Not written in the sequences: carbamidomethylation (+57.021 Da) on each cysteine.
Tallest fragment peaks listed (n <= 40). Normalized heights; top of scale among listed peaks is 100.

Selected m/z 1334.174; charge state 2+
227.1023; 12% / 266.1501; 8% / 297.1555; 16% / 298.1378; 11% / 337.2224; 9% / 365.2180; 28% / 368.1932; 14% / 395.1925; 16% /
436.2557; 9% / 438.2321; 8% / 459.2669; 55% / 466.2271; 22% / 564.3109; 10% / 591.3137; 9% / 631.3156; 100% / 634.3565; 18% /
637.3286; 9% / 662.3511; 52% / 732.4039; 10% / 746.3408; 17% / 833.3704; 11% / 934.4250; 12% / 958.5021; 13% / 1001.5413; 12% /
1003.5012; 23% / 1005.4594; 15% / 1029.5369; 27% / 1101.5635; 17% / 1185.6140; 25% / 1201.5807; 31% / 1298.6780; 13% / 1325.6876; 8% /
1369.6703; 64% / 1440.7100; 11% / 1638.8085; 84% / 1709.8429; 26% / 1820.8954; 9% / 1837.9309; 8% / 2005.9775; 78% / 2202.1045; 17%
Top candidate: APEPAPVPAQAPTAPAPVATSN[Deamidated]GDGGIGR
Confidence: 99%
Modified residues: deamidation on N22
Formula: C115H183N33O40
Share of listed intensity explained: 95%
Backbone bonds with an ion: 15 of 28
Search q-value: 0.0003
Residues the ladder does not order: A1-E3, P6-V7, P8-Q10, P12-T13, P15-A16, P17-V18, G23-D24, G25-R29
Peak identities:
227.10: int PE
266.15: int PAP
297.16: int PAQ
298.14: b3
365.22: int PAPV
368.19: int PAQA
395.19: b4
436.26: int PAPVA
438.23: a5
459.27: y5
466.23: b5
564.31: int PVPAQA
591.31: int PEPAPV
631.32: y7
634.36: a7
662.35: b7
746.34: y8
833.37: y9
934.43: y10
958.50: b10
1001.54: a11
1003.50: y22^2
1005.46: y11
1029.54: b11
1101.56: y24^2
1185.61: y26^2
1201.58: y13
1298.68: b14
1369.67: y15
1440.71: y16
1638.81: y18
1709.84: y19
1820.90: y20-NH3
2005.98: y22
2202.10: y24

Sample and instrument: organism=Frankia alni ACN14a. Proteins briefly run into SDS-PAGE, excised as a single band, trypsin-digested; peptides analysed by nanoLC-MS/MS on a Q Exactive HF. The sample: strain: ACN14a. The peptides come from proteins digested with trypsin.